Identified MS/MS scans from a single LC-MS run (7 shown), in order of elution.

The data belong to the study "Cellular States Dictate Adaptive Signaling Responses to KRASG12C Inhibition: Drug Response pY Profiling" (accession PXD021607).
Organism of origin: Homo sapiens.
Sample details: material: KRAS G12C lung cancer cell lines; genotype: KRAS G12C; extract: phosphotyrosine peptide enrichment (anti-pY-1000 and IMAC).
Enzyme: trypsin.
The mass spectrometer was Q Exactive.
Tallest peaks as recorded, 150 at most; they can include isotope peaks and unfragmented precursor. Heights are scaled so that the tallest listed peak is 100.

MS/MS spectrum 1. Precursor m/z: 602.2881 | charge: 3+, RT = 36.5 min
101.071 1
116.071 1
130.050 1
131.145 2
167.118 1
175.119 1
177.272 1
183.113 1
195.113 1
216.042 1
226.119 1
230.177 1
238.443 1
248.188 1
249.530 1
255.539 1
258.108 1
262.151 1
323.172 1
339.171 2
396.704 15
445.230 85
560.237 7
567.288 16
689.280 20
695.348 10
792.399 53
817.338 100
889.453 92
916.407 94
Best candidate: [TMT6plex]-SY[Phospho]EQVPPQGFTSR, very strong, 99%
Assigned peaks:
b4 817.338
b5 916.407
y8 889.453
y8²⁺ 445.230
y7 792.399
b3 689.280
y5 567.288
y7²⁺ 396.704
y6 695.348
b2 560.237
tag reporter 131.145
y6-H2O²⁺ 339.171
int(PQ) 226.119
y2 262.151
y1 175.119
int(PPQ) 323.172
int(PP) 195.113
Imm-Y(ph) 216.042
int(EQ) 258.108
int(PP-CO) 167.118
Imm-Q 101.071

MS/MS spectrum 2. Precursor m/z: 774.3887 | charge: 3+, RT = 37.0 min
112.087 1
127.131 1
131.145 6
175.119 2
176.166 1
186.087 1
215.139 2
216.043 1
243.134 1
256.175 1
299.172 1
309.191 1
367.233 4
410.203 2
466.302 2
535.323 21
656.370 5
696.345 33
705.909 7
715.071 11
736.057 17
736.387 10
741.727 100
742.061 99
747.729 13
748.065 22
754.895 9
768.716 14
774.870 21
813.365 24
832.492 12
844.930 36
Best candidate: [TMT6plex]-HVS[Phospho]PVTPPREVPIY[Phospho]ANR, strong, 90%
Assigned peaks:
prec-H3PO4³⁺ 741.727
prec-H3PO4³⁺+i 742.061
y14²⁺ 844.930
y11²⁺ 696.345
y6 813.365
b3-H3PO4 535.323
prec-NH3³⁺ 768.716
b6-H3PO4 832.492
b11²⁺ 754.895
b11-H3PO4²⁺ 705.909
tag reporter 131.145
b10-H3PO4²⁺ 656.370
b1 367.233
b2 466.302
y1 175.119
int(AN) 186.087
tag reporter 127.131
Imm-Y(ph) 216.043
Imm-R-NH3 112.087

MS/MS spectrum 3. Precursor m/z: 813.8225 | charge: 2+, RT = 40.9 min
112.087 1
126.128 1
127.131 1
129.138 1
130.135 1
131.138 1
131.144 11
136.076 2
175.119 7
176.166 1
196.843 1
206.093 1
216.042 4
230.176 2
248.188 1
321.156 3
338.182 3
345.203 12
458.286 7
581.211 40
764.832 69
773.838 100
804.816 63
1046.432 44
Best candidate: [TMT6plex]-DIY[Phospho]ETDY[Phospho]YR, strong, 95%
Assigned peaks:
prec-H3PO4²⁺ 764.832
prec-H2O²⁺ 804.816
b6 1046.432
y3 581.211
b1 345.203
tag reporter 131.144
y1 175.119
b2 458.286
Imm-Y(ph) 216.042
y2 338.182
y2-NH3 321.156
Imm-Y 136.076
tag reporter 127.131
tag reporter 126.128
tag reporter 131.138
tag reporter 129.138
Imm-R-NH3 112.087
tag reporter 130.135

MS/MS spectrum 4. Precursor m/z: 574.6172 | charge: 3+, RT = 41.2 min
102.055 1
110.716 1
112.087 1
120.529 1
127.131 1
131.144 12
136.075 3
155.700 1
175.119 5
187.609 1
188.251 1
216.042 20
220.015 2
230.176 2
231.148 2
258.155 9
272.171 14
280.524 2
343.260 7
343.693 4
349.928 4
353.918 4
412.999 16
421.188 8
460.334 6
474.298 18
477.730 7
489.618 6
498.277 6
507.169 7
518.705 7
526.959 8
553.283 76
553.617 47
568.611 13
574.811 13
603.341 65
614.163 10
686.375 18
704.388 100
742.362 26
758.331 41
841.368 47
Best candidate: [TMT6plex]-LMETLM[Oxidation]Y[Phospho]SRPR, strong, 90%
Assigned peaks:
b4 704.388
prec-CH4SO³⁺ 553.283
b3 603.341
y6-CH4SO 841.368
prec-CH4SO³⁺+i 553.617
y5 758.331
Imm-Y(ph) 216.042
b4-H2O 686.375
b2 474.298
y2 272.171
prec-H2O³⁺ 568.611
tag reporter 131.144
y4²⁺ 258.155
b1 343.260
y4-NH3 498.277
y1 175.119
Imm-Y 136.075
Imm-R-NH3 112.087
Imm-E 102.055
tag reporter 127.131

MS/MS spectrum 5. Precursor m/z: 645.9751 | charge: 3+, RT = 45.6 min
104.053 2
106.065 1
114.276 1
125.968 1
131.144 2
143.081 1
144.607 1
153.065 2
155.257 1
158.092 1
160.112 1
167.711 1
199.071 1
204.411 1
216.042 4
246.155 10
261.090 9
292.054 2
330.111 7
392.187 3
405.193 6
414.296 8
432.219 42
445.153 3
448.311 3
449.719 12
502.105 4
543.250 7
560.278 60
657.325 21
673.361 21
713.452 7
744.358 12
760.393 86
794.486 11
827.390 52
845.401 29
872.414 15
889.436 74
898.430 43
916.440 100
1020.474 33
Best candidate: [TMT6plex]-ALY[Phospho]STAMESIQGEAR, very strong, 99%
Assigned peaks:
b6 916.440
y7 760.393
y8 889.436
y5 560.278
b5-H2O 827.390
b6-H2O 898.430
y4 432.219
y9 1020.474
b5 845.401
b3 657.325
y6 673.361
y8-NH3 872.414
b4 744.358
y2 246.155
int(ME) 261.090
b2 414.296
y5-NH3 543.250
Imm-Y(ph) 216.042
Imm-M 104.053
tag reporter 131.144
y1-NH3 158.092

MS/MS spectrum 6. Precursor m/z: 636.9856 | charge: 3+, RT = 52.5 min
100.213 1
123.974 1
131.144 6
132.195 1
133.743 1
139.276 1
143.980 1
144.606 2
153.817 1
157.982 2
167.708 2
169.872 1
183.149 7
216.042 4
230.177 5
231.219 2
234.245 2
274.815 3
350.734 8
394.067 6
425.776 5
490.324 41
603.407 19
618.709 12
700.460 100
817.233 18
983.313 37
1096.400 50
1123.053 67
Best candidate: [TMT6plex]-GNS[Phospho]DGY[Phospho]IIPINK[TMT6plex], strong, 90%
Assigned peaks:
y4 700.460
b7 1096.400
y2 490.324
b6 983.313
y3 603.407
y4²⁺ 350.734
tag reporter 131.144
Imm-Y(ph) 216.042

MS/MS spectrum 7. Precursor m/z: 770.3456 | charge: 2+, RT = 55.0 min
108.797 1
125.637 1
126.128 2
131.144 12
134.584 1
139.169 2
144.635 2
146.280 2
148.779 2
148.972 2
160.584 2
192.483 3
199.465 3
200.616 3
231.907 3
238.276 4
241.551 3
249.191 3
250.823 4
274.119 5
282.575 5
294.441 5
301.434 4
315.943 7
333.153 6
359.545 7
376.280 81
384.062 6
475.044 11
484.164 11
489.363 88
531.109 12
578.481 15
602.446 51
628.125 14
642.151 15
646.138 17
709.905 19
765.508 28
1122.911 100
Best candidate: [Acetyl]-SDGDY[Phospho]DYLIK[TMT6plex], strong, 85%; something unlisted, very weak, 15%
Assigned peaks:
y2 489.363
y1 376.280
y3 602.446
y4 765.508
b5-H2O 642.151
int(DGDY[Phospho]) 531.109
tag reporter 131.144
tag reporter 126.128